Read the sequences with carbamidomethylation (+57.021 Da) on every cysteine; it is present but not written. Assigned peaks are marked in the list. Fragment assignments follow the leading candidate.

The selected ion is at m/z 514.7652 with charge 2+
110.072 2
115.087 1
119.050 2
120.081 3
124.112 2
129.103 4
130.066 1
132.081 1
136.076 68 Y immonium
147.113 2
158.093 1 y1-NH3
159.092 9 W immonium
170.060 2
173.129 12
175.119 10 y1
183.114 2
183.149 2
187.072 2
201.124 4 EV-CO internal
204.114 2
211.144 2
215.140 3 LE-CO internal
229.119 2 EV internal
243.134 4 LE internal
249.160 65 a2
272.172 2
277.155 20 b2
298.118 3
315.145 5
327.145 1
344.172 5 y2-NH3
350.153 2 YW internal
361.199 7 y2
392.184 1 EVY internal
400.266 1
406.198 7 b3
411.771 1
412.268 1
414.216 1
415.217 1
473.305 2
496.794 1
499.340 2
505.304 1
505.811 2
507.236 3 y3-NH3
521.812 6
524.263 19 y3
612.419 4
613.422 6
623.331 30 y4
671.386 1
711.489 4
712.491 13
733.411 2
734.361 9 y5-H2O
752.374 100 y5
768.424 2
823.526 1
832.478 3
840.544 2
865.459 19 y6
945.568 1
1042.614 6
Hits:
* YLEVYWR: 0.99
Elemental formula: C51H69N11O12 | Intensity explained: 76% | Bonds covered: 6 of 6 | From protein: Voltage-dependent L-type calcium channel subunit beta-3 (CACNB3, P54284) | Location: 352-358

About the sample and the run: Sample: Homo sapiens. The spectra were recorded with HCD fragmentation.